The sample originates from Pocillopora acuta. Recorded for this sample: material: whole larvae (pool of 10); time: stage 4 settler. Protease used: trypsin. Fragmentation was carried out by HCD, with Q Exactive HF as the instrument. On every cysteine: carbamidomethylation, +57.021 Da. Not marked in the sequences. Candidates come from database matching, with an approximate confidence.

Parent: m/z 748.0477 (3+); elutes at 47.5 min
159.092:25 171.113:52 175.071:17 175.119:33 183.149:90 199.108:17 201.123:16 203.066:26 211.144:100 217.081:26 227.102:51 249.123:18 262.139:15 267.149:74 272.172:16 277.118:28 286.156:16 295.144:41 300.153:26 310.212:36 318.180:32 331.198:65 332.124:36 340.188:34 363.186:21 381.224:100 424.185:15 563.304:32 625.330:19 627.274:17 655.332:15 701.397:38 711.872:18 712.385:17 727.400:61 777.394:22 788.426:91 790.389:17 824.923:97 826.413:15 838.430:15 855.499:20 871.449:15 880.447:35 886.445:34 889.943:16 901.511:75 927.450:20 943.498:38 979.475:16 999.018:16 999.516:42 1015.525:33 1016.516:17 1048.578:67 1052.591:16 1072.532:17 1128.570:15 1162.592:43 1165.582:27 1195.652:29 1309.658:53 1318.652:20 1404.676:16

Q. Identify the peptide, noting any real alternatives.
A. GIFFEPEIFFCKPGELPSK 0.99

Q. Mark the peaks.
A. y14(2+) 824.92 | y3 331.20 | y7 727.40 | y11 1309.66 | b2 171.11 | y10 1162.59 | y15-H2O(2+) 880.45 | PEI internal 340.19 | y9 1015.53 | b3 318.18 | GEL internal 300.15 | y8 855.50 | y12(2+) 711.87 | y11(2+) 655.33 | FFE internal 424.19
Likely co-fragmented peptide: DSFPLVWEQPLKGNTFELHWSITDK [z=4] - b2 203.07 | y2 262.14 | y3 363.19 | y5 563.30 | y7 886.45 | y9 1128.57